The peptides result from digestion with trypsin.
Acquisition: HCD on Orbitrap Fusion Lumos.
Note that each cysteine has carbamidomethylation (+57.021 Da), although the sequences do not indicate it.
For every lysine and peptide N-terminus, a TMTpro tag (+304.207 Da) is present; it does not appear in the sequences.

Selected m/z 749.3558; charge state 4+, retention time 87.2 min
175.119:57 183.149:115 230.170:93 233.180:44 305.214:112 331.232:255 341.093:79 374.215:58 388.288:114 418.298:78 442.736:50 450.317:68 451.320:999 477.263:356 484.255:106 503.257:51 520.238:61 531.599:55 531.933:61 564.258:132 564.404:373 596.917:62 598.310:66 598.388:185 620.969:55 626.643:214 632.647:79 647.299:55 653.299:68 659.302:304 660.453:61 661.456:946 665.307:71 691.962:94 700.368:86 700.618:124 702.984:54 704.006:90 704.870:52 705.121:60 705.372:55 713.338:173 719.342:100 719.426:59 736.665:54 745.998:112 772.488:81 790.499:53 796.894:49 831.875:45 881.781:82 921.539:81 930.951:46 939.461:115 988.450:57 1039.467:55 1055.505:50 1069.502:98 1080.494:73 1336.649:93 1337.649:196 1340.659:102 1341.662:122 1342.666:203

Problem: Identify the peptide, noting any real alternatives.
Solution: GDHNRT[Phospho]LDRS[Phospho]GDLGDMEPLK
Certainty: 99%

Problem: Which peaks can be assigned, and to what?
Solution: 451.320: y1+; 661.456: y3+; 564.404: y2+; 477.263: b2+; 331.232: y3++; 305.214: cleaved tag; 484.255: b6-H3PO4++; 691.962: b15+++; 772.488: y4-H2O+; 921.539: y5+; 598.310: b8-H3PO4++; 596.917: b12+++; 988.450: b15-H3PO4++; 647.299: b8++; 790.499: y4+; 442.736: b5++
Probably mixed in: LTAEFEEAQR, charge 2, m/z 749.40; its peaks: 175.119: y1+; 374.215: y3+; 503.257: y4+; 719.426: b4+; 1080.494: y9+